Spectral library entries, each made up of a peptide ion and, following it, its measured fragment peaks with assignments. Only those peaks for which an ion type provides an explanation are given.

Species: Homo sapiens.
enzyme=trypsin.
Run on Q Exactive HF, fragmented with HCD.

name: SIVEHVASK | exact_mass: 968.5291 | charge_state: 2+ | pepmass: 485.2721
147.113|4[y1] 173.129|100[a2]
185.165|8[internal IV-CO] 201.124|30[b2]
213.160|5[internal IV] 234.145|5[y2]
305.182|9[y3] 308.170|4[internal HVA]
366.179|14[internal VEH] 385.214|25[y7²⁺]
404.252|9[y4] 465.246|11[internal VEHV]
541.309|18[y5] 652.347|6[y6-H2O]
670.354|28[y6] 736.401|7[b7]
769.423|81[y7]
How sure: 99%